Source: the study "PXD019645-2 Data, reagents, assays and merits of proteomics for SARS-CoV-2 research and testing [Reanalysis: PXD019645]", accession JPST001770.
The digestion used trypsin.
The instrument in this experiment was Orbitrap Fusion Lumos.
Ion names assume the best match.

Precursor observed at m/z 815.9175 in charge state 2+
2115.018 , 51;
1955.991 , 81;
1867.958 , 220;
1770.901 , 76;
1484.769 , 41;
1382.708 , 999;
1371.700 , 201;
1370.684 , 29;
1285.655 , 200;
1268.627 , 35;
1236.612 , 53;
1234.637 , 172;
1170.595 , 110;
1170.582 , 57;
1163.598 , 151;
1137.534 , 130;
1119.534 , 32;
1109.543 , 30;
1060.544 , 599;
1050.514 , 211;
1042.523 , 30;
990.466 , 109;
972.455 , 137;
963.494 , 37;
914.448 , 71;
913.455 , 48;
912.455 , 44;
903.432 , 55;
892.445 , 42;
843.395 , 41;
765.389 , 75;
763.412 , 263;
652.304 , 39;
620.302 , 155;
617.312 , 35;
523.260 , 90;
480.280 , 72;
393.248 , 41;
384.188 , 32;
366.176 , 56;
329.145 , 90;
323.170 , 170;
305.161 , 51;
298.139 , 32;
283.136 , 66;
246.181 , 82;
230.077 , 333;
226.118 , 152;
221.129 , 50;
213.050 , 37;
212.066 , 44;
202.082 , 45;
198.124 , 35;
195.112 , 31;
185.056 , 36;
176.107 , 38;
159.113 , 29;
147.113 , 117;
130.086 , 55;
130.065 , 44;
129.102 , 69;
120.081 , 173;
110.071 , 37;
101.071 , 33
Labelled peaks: {"147.11": "y1 +K", "246.18": "y2 +V", "393.25": "y3 +F", "480.28": "y4 +S", "763.41": "y6 +PW", "963.49": "y8 +AE", "1060.54": "y9 +P", "1285.66": "y11 +PQ", "1382.71": "y12 +P", "129.10": "y1-H2O", "130.09": "y1-NH3", "1170.60": "y10-H2O", "1268.63": "y11-NH3", "221.13": "a2", "195.11": "internal PP", "198.12": "internal PQ-CO", "226.12": "internal PQ", "298.14": "internal PAE", "323.17": "internal PPQ", "620.30": "internal PPQPAE", "101.07": "immonium Q", "120.08": "immonium F"}
Candidate: FTPPQPAEPWSFVK
Confidence: secure, 99%
Runners-up: none found
PTMs: none
Formula: C80H111N17O20
Explained intensity: 52%
Backbone bonds with an ion: 9 of 13
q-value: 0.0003
Measured neutral mass: 1629.820 Da